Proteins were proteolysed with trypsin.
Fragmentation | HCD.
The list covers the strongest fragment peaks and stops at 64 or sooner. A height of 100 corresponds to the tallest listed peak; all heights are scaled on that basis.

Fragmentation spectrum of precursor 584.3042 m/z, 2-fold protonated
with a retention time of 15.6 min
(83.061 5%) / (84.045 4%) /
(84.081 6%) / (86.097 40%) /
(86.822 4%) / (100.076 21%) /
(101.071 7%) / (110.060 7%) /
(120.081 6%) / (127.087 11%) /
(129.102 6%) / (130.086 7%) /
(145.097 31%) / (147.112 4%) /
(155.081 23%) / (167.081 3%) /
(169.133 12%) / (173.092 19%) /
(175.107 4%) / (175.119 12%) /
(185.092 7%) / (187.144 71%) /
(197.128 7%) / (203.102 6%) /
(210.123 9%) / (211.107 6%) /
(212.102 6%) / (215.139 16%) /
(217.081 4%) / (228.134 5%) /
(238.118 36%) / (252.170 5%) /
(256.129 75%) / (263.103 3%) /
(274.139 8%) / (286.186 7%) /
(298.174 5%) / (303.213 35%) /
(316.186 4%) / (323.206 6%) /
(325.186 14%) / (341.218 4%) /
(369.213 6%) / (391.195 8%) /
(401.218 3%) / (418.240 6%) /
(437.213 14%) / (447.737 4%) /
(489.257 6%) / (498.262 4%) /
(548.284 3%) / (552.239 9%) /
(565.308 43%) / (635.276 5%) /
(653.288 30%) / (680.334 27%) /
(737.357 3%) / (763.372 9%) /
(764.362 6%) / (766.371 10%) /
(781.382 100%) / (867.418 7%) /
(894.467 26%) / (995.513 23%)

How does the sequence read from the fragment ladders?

The precursor is at m/z 584.3042, its charge is 2+, and its neutral mass is 1166.594 Da.

y-ion ladder, read starting at the C-terminus, from H2O plus a proton (19.018):
y1 147.112: +128.094 = K
y2 303.213: +156.101 = R
y3 418.240: +115.027 = D
y4 565.308: +147.068 = F
y5 680.334: +115.026 = D
y6 781.382: +101.048 = T
y7 894.467: +113.085 = L/I
y8 995.513: +101.046 = T
From the last y ion up to MH+: 172.09 = perhaps A + T (order unknown)

The b ions, taken from the N-terminus, build up from a proton (1.007):
b2 173.092: +172.085 = perhaps A + T (order unknown)
b3 274.139: +101.047 = T

Reading, N- to C-terminus: [172.085 Da]TLTDFDRK (unresolved stretches are given as masses). Leu and Ile weigh the same, so both are written L.

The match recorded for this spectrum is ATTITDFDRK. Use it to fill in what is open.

AT accounts for the 172.085 gap (calc. 172.085).
Calculated mass 1166.593 Da; observed 1166.594 Da.

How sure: 99%
Identified fragments:
| m/z | ion |
|---|---|
| 84.081 | immonium K-NH3 |
| 86.097 | immonium L/I |
| 120.081 | immonium F |
| 129.102 | y1-H2O |
| 130.086 | y1-NH3 |
| 145.097 | a2 |
| 147.112 | y1 |
| 155.081 | b2-H2O |
| 173.092 | b2 |
| 175.107 | internal TT-CO |
| 185.092 | internal TT-H2O |
| 187.144 | internal TI-CO |
| 197.128 | internal TI-H2O |
| 203.102 | internal TT |
| 215.139 | internal TI |
| 217.081 | internal TD |
| 256.129 | b3-H2O |
| 263.103 | internal DF |
| 274.139 | b3 |
| 286.186 | y2-NH3 |
| 298.174 | internal TTI-H2O |
| 303.213 | y2 |
| 316.186 | internal TTI |
| 369.213 | b4-H2O |
| 391.195 | y6²⁺ |
| 401.218 | y3-NH3 |
| 418.240 | y3 |
| 447.737 | y7²⁺ |
| 489.257 | y8-H2O²⁺ |
| 498.262 | y8²⁺ |
| 548.284 | y4-NH3 |
| 565.308 | y4 |
| 680.334 | y5 |
| 763.372 | y6-H2O |
| 764.362 | y6-NH3 |
| 781.382 | y6 |
| 894.467 | y7 |
| 995.513 | y8 |